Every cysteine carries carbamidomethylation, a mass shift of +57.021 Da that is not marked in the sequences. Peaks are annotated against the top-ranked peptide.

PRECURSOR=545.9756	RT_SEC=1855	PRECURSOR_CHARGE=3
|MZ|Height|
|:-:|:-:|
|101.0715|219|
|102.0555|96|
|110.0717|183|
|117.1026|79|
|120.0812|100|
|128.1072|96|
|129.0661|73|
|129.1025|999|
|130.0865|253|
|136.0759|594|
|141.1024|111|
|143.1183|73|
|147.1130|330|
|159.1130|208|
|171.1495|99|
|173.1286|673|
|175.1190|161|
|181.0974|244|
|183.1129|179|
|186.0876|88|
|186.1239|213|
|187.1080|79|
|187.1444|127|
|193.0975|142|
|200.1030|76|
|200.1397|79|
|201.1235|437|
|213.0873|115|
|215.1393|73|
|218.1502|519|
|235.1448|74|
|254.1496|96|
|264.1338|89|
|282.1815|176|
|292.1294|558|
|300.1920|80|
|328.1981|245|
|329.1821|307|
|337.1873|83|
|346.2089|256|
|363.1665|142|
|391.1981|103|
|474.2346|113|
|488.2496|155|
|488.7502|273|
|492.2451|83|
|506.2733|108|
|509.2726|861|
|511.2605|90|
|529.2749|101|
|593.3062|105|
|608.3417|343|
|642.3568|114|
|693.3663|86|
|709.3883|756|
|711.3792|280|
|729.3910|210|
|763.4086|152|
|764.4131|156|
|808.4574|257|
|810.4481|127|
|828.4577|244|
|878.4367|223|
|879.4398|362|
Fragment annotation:
| m/z | ion |
|---|---|
| 101.0715 | immonium Q |
| 129.1025 | y1-H2O |
| 130.0865 | y1-NH3 |
| 136.0759 | immonium Y |
| 147.1130 | y1 |
| 159.1130 | internal SV-CO |
| 186.0876 | internal GQ |
| 186.1239 | b2 |
| 187.1080 | internal SV |
| 187.1444 | internal TL-CO |
| 200.1030 | internal QA |
| 200.1397 | y2-H2O |
| 201.1235 | y2-NH3 |
| 215.1393 | internal TL |
| 218.1502 | y2 |
| 264.1338 | internal YQ-CO |
| 282.1815 | internal LSV-H2O |
| 292.1294 | internal YQ |
| 300.1920 | internal LSV |
| 328.1981 | y3-H2O |
| 329.1821 | y3-NH3 |
| 346.2089 | y3 |
| 363.1665 | internal YQA |
| 391.1981 | internal VYQ |
| 492.2451 | y4-NH3 |
| 506.2733 | b11-NH3 2+ |
| 509.2726 | y4 |
| 511.2605 | b6-H2O |
| 529.2749 | b6 |
| 608.3417 | y5 |
| 642.3568 | b7 |
| 709.3883 | y6 |
| 711.3792 | b8-H2O |
| 729.3910 | b8 |
| 808.4574 | y7 |
| 810.4481 | b9-H2O |
| 828.4577 | b9 |
Assignment: GKGQGTLSVVTVYQAK (confidence 0.99)
Theoretical neutral mass: 1634.8992 Da
Error: +3.5 ppm
Intensity explained: 70%
Backbone bonds with an ion: 11 of 15
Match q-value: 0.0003
From protein: Complement C3 (C3, F7BTW7)
Residues: 1335-1350
Observed mass: 1634.905 Da

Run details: The biological source of the sample is Equus caballus. Recorded for this sample: material: synovial fluid; extract: native (no depletion). Cleaved with trypsin. Spectra were acquired on Q Exactive.